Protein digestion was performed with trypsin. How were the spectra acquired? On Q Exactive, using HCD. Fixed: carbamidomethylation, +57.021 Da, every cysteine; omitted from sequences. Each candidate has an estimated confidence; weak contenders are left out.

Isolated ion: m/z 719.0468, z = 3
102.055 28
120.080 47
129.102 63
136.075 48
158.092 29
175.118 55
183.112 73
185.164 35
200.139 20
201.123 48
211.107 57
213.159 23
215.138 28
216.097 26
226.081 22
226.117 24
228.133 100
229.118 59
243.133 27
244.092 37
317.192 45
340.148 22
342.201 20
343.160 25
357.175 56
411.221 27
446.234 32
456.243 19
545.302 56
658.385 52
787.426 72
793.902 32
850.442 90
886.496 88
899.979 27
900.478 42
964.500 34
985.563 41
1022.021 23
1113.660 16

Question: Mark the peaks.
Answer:
m/z 175.118: y1
m/z 317.192: y3
m/z 446.234: y4
m/z 545.302: y5
m/z 658.385: y6
m/z 787.426: y7
m/z 886.496: y8
m/z 985.563: y9
m/z 1113.660: y10
m/z 793.902: y14^2
m/z 850.442: y15^2
m/z 899.979: y16^2
m/z 964.500: y17^2
m/z 228.133: b2
m/z 357.175: b3
m/z 456.243: b4
m/z 158.092: y1-17
m/z 211.107: b2-17
m/z 340.148: b3-17
m/z 200.139: a2
m/z 185.164: int VL-28
m/z 201.123: int EV-28
m/z 213.159: int VL
m/z 215.138: int LE-28
m/z 216.097: int NE-28
m/z 226.081: int NE-18
m/z 229.118: int EV
m/z 243.133: int LE
m/z 244.092: int NE
m/z 342.201: int EVL
m/z 343.160: int NEV
m/z 102.055: immonium E
m/z 900.478: y16^2 iso1

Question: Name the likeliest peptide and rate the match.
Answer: LNEVLEDNDKVVEIVEAAR [high, 99%]

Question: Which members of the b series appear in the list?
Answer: b2, b3 and b4.

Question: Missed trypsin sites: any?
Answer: 1 found, after K10.

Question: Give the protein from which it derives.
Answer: Nucleolar protein 56 (Bma-nol-56, A0A4E9FEM3), residues 235 to 253; it is shared, with other genes numbering 1.

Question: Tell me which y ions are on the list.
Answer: y1, y3, y4, y5, y6, y7, y8, y9, y10, y14, y15, y16 and y17.